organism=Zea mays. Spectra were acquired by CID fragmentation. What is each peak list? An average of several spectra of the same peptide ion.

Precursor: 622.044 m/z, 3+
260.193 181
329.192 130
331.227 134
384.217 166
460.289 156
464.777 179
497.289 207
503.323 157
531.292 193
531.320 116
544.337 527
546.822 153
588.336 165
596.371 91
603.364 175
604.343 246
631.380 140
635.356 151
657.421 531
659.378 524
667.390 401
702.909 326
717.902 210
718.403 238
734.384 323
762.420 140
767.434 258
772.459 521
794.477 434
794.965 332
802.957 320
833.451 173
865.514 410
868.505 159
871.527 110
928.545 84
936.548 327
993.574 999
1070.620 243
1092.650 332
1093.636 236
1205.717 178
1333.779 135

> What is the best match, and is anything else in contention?
KFALAGALVGAAHLGGVALK (prob. 99%)

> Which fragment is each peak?
y2 (260.19), y3 (331.23), y6 (544.34), y7 (657.42), y8 (794.48), y9 (865.51), y10 (936.55), y11 (993.57), y11^2 (497.29), y12^2 (546.82), y13 (1205.72), y13^2 (603.36), y15 (1333.78), y15^2 (667.39), y16^2 (702.91), y18^2 (794.97), y19^2 (868.51), b4 (460.29), b5 (531.32), b6 (588.34), b7 (659.38), b8 (772.46), b9 (871.53), b10 (928.55), b10^2 (464.78), b12 (1070.62), b13^2 (604.34), b16^2 (717.90), b17^2 (767.43), b18^2 (802.96), b3-18 (329.19), a5 (503.32), a7 (631.38), b16^2 13C (718.40)

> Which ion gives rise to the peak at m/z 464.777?
m/z 464.777 is labelled b10^2, which refers to the first 10 residues (KFALAGALVG), charge 2+.